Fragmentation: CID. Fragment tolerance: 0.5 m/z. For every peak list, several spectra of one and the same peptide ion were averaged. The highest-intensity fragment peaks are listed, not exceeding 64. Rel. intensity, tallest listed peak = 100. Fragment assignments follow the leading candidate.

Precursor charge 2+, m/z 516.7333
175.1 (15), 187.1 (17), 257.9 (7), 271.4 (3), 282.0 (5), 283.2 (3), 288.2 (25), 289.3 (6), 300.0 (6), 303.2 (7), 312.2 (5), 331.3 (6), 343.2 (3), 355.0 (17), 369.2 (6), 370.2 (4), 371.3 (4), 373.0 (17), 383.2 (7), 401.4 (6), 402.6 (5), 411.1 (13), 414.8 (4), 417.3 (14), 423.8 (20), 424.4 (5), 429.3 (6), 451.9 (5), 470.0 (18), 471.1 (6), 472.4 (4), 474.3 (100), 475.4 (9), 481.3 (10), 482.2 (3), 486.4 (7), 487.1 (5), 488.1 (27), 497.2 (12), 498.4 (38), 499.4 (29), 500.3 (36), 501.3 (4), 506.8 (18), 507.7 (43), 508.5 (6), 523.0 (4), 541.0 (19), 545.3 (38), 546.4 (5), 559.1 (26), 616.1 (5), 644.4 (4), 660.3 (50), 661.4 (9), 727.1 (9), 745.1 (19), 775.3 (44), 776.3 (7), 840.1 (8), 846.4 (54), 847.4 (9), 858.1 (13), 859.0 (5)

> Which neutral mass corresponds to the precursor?
By the relation M = (m/z − 1.00728) × 2, M is 1031.452 Da.

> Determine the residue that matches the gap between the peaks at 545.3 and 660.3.
Gap: 115.0 | Match: aspartate (D) | Residue mass: 115.0

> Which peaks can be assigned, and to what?
175.1 is y1 +R | 288.2 is y2 +L | 417.3 is y3 +E | 474.3 is y4 +G | 545.3 is y5 +A | 660.3 is y6 +D | 775.3 is y7 +D | 846.4 is y8 +A | 423.8 is y8++ | 481.3 is y9++ +D | 187.1 is b2 +AD | 373.0 is b4 +AD | 488.1 is b5 +D | 559.1 is b6 +A | 616.1 is b7 +G | 745.1 is b8 +E | 507.7 is precursor-H2O++ | 475.4 is y4 iso1 | 546.4 is y5 iso1 | 661.4 is y6 iso1 | 776.3 is y7 iso1 | 847.4 is y8 iso1

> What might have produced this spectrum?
{"ADADDAGELR": "secure"}